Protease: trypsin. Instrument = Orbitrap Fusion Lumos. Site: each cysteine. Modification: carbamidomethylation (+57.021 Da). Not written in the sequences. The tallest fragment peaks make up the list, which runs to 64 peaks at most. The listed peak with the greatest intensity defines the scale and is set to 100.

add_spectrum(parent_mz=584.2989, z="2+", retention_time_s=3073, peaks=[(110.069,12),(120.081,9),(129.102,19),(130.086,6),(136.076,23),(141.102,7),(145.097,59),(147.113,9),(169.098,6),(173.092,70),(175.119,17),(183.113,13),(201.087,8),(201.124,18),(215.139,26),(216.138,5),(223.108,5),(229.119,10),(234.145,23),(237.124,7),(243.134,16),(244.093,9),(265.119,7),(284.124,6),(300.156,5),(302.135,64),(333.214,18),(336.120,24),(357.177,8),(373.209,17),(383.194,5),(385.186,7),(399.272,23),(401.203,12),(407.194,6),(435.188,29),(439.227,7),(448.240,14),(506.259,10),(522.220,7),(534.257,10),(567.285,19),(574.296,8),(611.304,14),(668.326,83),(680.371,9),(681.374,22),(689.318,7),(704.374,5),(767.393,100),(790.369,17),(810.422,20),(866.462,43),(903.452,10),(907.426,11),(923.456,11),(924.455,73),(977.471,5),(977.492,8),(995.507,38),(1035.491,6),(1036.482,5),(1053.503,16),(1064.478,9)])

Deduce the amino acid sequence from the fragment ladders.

Taking the precursor at m/z 584.2989 with its charge of 2+, we get a neutral mass of 1166.583 Da.

Starting from water plus a proton (19.018), the y series reads from the C-terminus:
y1 147.113: +128.095 = K
y2 234.145: +87.032 = S
y3 333.214: +99.069 = V
y4 448.240: +115.026 = D
y5 611.304: +163.064 = Y
y6 668.326: +57.022 = G
y7 767.393: +99.067 = V
y8 866.462: +99.069 = V
y9 995.507: +129.045 = E
Whole peptide (MH+) minus the last y ion: 172.08 = tentatively A + T, order unknown

b ladder as read from the N-terminus, with a proton (1.007) as the base:
b2 173.092: +172.085 = tentatively A + T, order unknown
b3 302.135: +129.043 = E
b4 401.203: +99.068 = V

So far the sequence reads [172.085 Da]EVVGYDVSK, with masses in place of the unread parts.

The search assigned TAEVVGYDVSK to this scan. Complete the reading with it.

The gap of 172.085 is TA, calculated 172.085.
The whole peptide comes to 1166.582 Da, against 1166.583 measured.

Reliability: high
Explained peaks:
y7: 767.393
y6: 668.326
b2: 173.092
b3: 302.135
a2: 145.097
y8: 866.462
y9: 995.507
internal-VGYD: 435.188
internal-GYD: 336.120
y2: 234.145
imm. Y: 136.076
y1-H2O: 129.102
y3: 333.214
internal-EV-CO: 201.124
a4: 373.209
y5: 611.304
y4: 448.240
b4: 401.203
internal-EV: 229.119
y1: 147.113
internal-AE: 201.087
y9-H2O: 977.492
b3-H2O: 284.124
y1-NH3: 130.086
b4-H2O: 383.194
internal-AEV: 300.156